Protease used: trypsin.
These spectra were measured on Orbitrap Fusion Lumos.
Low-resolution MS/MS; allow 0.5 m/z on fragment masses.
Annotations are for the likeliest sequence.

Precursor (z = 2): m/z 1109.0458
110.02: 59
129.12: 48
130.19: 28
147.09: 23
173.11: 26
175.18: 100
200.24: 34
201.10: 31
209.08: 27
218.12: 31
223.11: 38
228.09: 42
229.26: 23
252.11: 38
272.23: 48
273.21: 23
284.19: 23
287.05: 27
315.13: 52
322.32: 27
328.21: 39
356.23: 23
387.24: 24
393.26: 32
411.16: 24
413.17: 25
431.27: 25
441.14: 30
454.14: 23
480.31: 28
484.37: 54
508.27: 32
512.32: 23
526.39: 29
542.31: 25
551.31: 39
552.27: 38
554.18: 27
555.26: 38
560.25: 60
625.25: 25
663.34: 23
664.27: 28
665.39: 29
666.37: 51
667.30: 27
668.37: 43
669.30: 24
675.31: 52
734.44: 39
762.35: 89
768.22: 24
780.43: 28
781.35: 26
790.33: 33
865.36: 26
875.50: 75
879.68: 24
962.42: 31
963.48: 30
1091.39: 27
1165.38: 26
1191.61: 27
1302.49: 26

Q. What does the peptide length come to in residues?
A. 19 residues.

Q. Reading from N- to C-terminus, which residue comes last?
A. Arginine, R.

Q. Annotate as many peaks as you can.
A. 175.18 [y1], 431.27 [y3], 560.25 [y4], 675.31 [y5], 790.33 [y6], 1165.38 [y9], 1302.49 [y10], 315.13 [b3], 413.17 [y3-H2O], 542.31 [y4-H2O], 411.16 [b4-NH3], 173.11 [a2], 287.05 [a3], 110.02 [H immonium]

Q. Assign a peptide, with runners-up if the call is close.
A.
1) SINIDATSIHFLDDDEKQR (0.99)

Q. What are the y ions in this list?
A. y1, y3, y4, y5, y6, y9 and y10.